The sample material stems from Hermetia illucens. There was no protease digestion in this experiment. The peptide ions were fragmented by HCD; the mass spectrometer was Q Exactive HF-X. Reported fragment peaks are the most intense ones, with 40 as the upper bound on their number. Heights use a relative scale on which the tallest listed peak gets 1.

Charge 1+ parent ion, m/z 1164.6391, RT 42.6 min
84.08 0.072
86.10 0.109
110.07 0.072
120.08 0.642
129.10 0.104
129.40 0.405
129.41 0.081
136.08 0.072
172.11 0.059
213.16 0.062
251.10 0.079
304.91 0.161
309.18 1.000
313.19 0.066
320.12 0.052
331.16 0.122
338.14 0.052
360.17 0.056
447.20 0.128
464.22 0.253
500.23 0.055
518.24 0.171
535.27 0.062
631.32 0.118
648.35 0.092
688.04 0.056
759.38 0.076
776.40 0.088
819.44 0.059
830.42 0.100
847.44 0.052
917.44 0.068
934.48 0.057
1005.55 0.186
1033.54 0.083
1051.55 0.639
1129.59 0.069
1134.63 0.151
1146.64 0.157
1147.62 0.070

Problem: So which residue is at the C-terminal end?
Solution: Residue: leucine or isoleucine (L/I).

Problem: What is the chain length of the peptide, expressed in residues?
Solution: It contains 11 residues.

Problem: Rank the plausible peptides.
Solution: SYGRALQASVL
ID confidence: 0.99

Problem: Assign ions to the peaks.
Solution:
251.10 b2
464.22 b4
535.27 b5
648.35 b6
776.40 b7
847.44 b8
934.48 b9
1033.54 b10
213.16 y2-H2O
518.24 b5-NH3
631.32 b6-NH3
759.38 b7-NH3
830.42 b8-NH3
917.44 b9-NH3
1005.55 a10
1146.64 prec-H2O
1147.62 prec-NH3
313.19 int ALQ
86.10 immonium L/I
136.08 immonium Y